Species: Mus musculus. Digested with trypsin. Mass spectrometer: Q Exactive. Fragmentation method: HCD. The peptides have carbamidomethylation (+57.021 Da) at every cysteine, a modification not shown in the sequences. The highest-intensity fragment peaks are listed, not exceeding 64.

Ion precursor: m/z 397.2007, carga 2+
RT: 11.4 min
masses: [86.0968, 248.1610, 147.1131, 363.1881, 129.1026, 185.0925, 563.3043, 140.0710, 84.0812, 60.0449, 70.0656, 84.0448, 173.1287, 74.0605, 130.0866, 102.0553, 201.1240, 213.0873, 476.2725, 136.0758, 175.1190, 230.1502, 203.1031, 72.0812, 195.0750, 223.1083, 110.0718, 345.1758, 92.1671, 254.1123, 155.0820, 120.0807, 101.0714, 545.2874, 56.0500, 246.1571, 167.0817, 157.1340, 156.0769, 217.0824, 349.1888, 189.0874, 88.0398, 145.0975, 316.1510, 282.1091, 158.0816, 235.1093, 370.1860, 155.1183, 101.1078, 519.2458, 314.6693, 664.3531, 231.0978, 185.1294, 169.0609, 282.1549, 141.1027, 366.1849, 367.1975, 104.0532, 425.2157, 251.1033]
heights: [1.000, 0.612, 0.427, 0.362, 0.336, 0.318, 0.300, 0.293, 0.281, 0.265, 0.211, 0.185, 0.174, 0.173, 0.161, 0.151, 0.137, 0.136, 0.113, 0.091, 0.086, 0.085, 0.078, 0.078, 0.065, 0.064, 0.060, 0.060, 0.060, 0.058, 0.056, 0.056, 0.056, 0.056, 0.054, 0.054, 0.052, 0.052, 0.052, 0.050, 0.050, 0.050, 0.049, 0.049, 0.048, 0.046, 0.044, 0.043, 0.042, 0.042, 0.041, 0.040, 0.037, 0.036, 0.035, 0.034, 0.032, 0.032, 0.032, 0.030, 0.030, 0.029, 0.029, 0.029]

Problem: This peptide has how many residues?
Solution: 7 amino acid residues.

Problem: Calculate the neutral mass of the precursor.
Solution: It comes to 792.387 Da, via (m/z − 1.00728) × 2.

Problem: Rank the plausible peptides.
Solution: ETSLDTK
Match confidence: 0.99

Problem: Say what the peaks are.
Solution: y1 147.1131, y2 248.1610, y3 363.1881, y4 476.2725, y5 563.3043, y5++ 282.1549, y6 664.3531, b2 231.0978, y1-H2O 129.1026, y1-NH3 130.0866, y2-H2O 230.1502, y3-H2O 345.1758, b2-H2O 213.0873, a1 102.0553, a2 203.1031, int(SL-CO) 173.1287, int(TS) 189.0874, int(SL) 201.1240, int(DT) 217.0824, int(SLD) 316.1510, immonium S 60.0449, immonium T 74.0605, immonium E-H2O 84.0448, immonium K-NH3 84.0812, immonium L/I 86.0968, immonium D 88.0398, immonium K 101.1078